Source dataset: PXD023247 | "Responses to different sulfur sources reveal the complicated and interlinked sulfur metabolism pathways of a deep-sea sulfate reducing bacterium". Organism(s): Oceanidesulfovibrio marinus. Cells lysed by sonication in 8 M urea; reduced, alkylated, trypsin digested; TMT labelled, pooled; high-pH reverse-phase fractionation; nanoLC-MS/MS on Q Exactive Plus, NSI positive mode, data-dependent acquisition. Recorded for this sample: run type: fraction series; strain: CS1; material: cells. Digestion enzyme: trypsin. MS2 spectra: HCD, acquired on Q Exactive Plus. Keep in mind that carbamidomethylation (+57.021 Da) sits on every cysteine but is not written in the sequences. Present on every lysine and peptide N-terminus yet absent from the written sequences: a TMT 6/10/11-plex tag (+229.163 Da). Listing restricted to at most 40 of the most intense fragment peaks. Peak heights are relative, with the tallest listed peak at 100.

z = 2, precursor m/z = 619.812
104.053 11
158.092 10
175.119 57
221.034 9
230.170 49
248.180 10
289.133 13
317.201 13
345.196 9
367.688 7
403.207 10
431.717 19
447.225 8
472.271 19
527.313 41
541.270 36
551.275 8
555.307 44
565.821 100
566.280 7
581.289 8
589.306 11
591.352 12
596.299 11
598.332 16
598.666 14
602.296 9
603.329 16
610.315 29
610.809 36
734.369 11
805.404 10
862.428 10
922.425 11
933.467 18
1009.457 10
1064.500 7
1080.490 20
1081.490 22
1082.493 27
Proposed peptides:
  SSGAAMAGAMR (confidence 0.99)
Molecular formula: C46[13C]4H88N15[15N]O16S2
Monoisotopic mass: 1237.6110 Da
Backbone bonds with an ion: 7 of 10
Cleavage: one end was not made by the enzyme
Ion assignments: y1 = 175.119; cleaved tag = 230.170; p-18^2+ = 610.809; b9 = 933.467; b5 = 603.329; y2-17 = 289.133; b1 = 317.201; immonium M = 104.053; y10 = 922.425; b6 = 734.369; y1-17 = 158.092; b7 = 805.404; b8 = 862.428; b10 = 1064.500